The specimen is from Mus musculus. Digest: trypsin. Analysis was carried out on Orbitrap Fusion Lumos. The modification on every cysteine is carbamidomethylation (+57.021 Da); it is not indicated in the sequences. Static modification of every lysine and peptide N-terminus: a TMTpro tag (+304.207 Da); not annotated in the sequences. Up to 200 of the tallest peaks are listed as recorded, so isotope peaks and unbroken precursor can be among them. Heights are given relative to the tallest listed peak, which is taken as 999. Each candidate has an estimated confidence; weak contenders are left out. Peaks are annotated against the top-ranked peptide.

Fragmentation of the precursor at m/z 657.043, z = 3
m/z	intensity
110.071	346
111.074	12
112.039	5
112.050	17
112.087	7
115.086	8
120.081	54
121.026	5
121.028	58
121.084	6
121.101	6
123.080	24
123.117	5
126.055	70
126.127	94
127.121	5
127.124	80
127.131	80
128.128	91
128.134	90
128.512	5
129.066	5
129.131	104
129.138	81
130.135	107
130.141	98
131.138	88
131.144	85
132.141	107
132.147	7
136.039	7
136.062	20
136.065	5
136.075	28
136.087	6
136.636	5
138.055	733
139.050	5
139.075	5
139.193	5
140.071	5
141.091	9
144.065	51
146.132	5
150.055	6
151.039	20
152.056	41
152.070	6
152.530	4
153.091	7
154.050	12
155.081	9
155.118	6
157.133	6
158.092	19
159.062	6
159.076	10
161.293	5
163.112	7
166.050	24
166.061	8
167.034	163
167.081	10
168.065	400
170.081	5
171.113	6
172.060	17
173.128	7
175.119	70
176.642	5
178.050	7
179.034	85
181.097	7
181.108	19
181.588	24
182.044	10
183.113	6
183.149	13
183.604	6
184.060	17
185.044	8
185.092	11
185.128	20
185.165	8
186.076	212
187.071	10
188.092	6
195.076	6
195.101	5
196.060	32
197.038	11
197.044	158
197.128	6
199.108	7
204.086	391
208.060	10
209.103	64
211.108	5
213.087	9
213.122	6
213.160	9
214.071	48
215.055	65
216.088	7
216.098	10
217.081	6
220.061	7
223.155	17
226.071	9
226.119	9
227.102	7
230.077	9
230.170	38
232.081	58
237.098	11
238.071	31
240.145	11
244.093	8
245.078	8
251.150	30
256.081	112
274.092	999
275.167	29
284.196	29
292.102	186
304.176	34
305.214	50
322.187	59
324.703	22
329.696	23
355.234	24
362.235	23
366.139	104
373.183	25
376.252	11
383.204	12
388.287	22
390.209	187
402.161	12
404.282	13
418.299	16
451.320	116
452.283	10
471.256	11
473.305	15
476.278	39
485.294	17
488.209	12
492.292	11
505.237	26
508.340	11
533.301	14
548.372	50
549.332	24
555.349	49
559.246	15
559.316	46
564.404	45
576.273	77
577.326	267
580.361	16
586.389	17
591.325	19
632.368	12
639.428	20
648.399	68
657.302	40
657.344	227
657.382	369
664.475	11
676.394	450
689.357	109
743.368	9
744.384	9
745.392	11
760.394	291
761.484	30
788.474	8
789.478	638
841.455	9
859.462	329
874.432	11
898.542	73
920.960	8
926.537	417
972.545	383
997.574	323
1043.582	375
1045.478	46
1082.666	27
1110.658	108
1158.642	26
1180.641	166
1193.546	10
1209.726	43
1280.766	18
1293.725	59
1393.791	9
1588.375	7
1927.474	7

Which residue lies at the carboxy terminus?
Arginine, R.

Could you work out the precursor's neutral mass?
Result 1968.107 Da; calc: (m/z − 1.00728) × 3.

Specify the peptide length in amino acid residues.
16 residues.

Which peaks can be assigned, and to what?
175.119 y1+ +R
390.209 y3+ +NT
505.237 y4+ +D
576.273 y5+ +A
689.357 y6+ +I
760.394 y7+ +A
859.462 y8+ +V
972.545 y9+ +L
1043.582 y10+ +A
1180.641 y11+ +H
1293.725 y12+ +L
362.235 b1+ +G
476.278 b2+ +N
577.326 b3+ +T
676.394 b4+ +V
789.478 b5+ +L
926.537 b6+ +H
997.574 b7+ +A
1110.658 b8+ +L
1209.726 b9+ +V
1280.766 b10+ +A
158.092 y1-NH3+
373.183 y3-NH3+
488.209 y4-NH3+
559.246 y5-NH3+
743.368 y7-NH3+
841.455 y8-H2O+
559.316 b3-H2O+
632.368 b10-NH3++
549.332 a3+
648.399 a4+
761.484 a5+
898.542 a6+
1082.666 a8+
157.133 internal-AL-CO
159.076 internal-AD-CO
171.113 internal-VA
181.108 internal-HA-CO
185.128 internal-AL
185.165 internal-VL-CO
187.071 internal-AD
209.103 internal-HA
213.160 internal-VL
216.098 internal-NT
223.155 internal-LH-CO
230.077 internal-DN
251.150 internal-LH
284.196 internal-ALV
322.187 internal-LHA
355.234 internal-ALVA
402.161 internal-ADNT
110.071 imm H
112.087 imm R-NH3
305.214 whole tag
126.127 reporter ion
127.121 reporter ion
127.124 reporter ion
127.131 reporter ion
128.128 reporter ion
128.134 reporter ion
129.131 reporter ion
129.138 reporter ion
130.135 reporter ion
130.141 reporter ion
131.138 reporter ion
131.144 reporter ion
132.141 reporter ion
132.147 reporter ion
111.074 imm H M+1

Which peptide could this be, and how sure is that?
GNTVLHALVAIADNTR (prob. 99%)

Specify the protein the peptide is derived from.
Transient receptor potential cation channel subfamily V member 4 (Trpv4, Q9EPK8), residues 321 to 336.

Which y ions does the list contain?
y1, y3, y4, y5, y6, y7, y8, y9, y10, y11 and y12.